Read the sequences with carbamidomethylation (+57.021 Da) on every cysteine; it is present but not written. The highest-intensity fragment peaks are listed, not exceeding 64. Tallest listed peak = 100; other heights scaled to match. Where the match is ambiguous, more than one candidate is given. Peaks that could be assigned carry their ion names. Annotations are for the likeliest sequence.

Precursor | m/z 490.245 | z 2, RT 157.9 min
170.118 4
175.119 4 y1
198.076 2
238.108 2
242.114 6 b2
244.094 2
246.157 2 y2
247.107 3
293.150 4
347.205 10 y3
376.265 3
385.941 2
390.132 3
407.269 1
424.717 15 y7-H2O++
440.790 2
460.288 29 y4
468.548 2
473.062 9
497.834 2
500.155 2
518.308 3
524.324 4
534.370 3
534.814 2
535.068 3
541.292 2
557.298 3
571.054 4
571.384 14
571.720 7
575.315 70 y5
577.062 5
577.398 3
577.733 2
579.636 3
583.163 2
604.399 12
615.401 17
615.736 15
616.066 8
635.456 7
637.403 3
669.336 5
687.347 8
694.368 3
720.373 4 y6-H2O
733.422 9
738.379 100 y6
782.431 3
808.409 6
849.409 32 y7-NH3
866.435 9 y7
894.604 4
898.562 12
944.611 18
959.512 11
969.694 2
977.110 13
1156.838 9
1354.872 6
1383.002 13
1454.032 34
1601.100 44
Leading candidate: (ac)-AQYDLTAR (99%)
Chemical formula: C42H66N12O15; Monoisotopic mass: 978.4771 Da; Bonds covered: 7 of 7; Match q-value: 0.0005; Protein match: Eukaryotic translation initiation factor 3 subunit E (LOC112286026, A9TXR1); Organism: Physcomitrium patens; Neutral mass: 978.475 Da

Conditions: Sampled organism(s): Physcomitrium patens. Digestion protease: trypsin. MS/MS acquired on LTQ Orbitrap Velos.